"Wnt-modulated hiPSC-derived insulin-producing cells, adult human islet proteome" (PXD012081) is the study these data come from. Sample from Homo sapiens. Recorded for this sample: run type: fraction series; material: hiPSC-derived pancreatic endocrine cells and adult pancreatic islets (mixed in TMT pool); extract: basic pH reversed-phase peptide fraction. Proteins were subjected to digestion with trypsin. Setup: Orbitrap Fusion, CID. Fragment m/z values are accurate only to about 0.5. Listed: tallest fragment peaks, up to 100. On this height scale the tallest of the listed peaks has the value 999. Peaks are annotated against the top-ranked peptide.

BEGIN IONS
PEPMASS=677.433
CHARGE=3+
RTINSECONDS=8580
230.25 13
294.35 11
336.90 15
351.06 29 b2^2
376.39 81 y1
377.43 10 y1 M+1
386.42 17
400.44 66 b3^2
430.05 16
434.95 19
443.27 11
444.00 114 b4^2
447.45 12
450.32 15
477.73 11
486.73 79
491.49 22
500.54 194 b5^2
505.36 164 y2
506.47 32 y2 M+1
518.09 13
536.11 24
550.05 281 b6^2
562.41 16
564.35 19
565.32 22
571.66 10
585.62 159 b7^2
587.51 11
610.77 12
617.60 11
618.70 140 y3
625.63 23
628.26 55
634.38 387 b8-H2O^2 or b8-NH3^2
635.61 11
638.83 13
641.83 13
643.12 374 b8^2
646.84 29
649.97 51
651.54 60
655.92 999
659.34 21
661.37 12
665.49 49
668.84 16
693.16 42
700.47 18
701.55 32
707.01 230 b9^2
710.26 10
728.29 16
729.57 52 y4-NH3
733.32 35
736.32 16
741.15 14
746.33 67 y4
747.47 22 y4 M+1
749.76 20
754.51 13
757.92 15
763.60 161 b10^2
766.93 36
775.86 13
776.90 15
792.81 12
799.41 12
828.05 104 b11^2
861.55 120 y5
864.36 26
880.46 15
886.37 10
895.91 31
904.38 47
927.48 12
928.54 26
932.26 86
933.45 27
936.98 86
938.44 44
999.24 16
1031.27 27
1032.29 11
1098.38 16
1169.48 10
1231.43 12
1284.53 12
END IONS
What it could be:
  [+229.1629]-K[+229.1629]LVSIVADQLEK[+229.1629]	99%
Formula: C84[13C]12H167N18[15N]3O25
Intensity explained: 52%
Bond coverage: 10 of 11
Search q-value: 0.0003
Organism: Homo sapiens
Neutral mass: 2029.277 Da